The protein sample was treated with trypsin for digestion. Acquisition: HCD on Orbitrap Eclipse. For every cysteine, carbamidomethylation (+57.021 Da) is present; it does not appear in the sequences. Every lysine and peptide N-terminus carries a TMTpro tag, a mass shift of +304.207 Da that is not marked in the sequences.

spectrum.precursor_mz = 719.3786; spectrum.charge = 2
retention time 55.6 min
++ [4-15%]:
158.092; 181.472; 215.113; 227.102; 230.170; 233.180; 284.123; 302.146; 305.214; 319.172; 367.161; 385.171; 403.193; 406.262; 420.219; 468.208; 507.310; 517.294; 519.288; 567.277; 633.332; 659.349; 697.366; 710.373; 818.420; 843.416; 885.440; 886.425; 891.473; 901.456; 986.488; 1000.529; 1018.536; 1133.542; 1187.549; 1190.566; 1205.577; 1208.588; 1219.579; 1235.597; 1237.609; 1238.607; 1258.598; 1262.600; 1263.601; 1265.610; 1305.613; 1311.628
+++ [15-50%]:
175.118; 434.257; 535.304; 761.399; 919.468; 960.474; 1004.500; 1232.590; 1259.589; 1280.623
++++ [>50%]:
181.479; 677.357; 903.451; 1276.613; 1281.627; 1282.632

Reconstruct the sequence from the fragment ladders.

The precursor at m/z 719.3786 with charge 2+ has a neutral mass of 1436.743 Da.

With water plus a proton (19.018) as the starting point, the y ladder from the C-terminus reads:
y1 175.118: +156.100 = R
y3 319.172: +144.054 = a gap that could be G + S
y4 420.219: +101.047 = T
y5 519.288: +99.069 = V
y7 677.357: +158.069 = a gap that could be A + S, or G + T
y9 903.451: +226.094 = a gap that could be E + P
y10 1004.500: +101.049 = T
Mass difference, last y ion to MH+: 433.25 = E with the terminal +304.21

b ions in order from the N-terminus, measured from a proton (1.007):
b1 434.257: +433.250 = E with the terminal +304.21
b2 535.304: +101.047 = T
b4 761.399: +226.095 = a gap that could be E + P
b5 818.420: +57.021 = G
b6 919.468: +101.048 = T
b7 1018.536: +99.068 = V

These singly charged ions give only part of the sequence: ET[gap 226.095]GTVT[gap 144.054]R.

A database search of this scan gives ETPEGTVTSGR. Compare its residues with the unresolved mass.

The gap of 226.095 is PE, calculated 226.095.
The gap of 144.054 is SG, calculated 144.053.
Its calculated mass is 1436.743 Da, and the precursor gives 1436.743.

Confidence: 99%
Ion assignments:
  677.357 y7
  903.451 y9
  1004.500 y10
  434.257 b1
  535.304 b2
  175.118 y1
  919.468 b6
  761.399 b4
  901.456 b6-H2O
  710.373 prec-H2O 2+
  818.420 b5
  406.262 a1
  158.092 y1-NH3
  302.146 y3-NH3
  420.219 y4
  284.123 int PEG
  385.171 int TPEG
  519.288 y5
  885.440 y9-H2O
  886.425 y9-NH3
  305.214 intact tag
  403.193 y4-NH3
  215.113 y2-NH3
  986.488 y10-H2O
  319.172 y3
  1000.529 b7-H2O
  517.294 b2-H2O
  227.102 int PE
  891.473 a6
  659.349 y7-H2O
  1018.536 b7
  507.310 a2